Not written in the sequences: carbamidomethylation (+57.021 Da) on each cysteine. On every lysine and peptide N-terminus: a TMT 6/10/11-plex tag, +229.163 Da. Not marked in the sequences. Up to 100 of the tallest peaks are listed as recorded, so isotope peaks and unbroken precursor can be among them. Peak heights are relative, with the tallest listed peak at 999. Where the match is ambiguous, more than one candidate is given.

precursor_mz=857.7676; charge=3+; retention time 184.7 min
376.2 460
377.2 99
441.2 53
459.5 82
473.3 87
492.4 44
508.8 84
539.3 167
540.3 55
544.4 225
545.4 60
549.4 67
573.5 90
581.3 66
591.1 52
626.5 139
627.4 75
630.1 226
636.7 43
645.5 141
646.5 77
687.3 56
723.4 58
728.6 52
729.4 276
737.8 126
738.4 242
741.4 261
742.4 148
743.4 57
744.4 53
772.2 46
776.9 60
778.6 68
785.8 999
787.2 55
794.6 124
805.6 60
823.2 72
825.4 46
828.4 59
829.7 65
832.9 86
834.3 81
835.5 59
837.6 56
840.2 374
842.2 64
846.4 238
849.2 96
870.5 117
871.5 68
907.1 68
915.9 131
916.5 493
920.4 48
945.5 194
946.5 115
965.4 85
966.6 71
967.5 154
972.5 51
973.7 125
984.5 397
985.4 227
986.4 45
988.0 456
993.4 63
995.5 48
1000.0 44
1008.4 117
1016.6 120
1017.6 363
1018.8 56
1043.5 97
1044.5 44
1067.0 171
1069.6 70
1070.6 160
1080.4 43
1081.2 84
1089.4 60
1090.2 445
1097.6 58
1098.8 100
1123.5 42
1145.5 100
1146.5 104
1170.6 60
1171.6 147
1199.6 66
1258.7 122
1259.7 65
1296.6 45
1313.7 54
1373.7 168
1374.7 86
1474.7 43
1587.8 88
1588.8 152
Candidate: TAFD(-18.01)DAIAELDTLNEDSYK
Certainty: 50%
Other candidates: TAFDD(-18.01)AIAELDTLNEDSYK - 20%; T(-18.01)AFDDAIAELDTLNEDSYK - 20%
Taxon: Homo sapiens
Observed mass: 2570.281 Da
Interpreted peaks (first sequence): 376.2: y1; 377.2: y1 isotope; 508.8: b8^2; 539.3: y2; 540.3: y2 isotope; 549.4: b3; 573.5: b9^2; 626.5: y3; 627.4: y3 isotope; 630.1: b10^2; 723.4: y4-H2O; 737.8: b12^2; 741.4: y4; 742.4: y4 isotope; 778.6: y11^2; 785.8: b13-H2O^2; 794.6: b13^2; 870.5: y5 or y13^2; 907.1: b15-H2O^2; 915.9: b15^2; 945.5: b7; 946.5: b7 isotope; 967.5: y6-NH3; 973.7: b16^2; 984.5: y6; 985.4: y6 isotope; 1016.6: b8; 1097.6: y7; 1098.8: b18^2; 1145.5: b9; 1258.7: b10; 1259.7: b10 isotope; 1296.6: y9-NH3; 1313.7: y9; 1373.7: b11; 1374.7: b11 isotope; 1474.7: b12; 1587.8: b13

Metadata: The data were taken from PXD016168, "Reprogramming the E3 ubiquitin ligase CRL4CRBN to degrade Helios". The sample is from Homo sapiens. Recorded for this sample: run type: fraction series; strain: Jurkat; material: cells; health: T-cell acute lymphoblastic leukemia cell line; time: 4 hours; tmt channels: vehicle (DMSO) x3, ALV1 1 µM, ALV2 1 µM; fraction: 3. Protein digestion was performed with trypsin. Note that the data were acquired on Orbitrap Fusion Lumos with CID fragmentation. The fragment scans are low resolution (about ±0.5 m/z).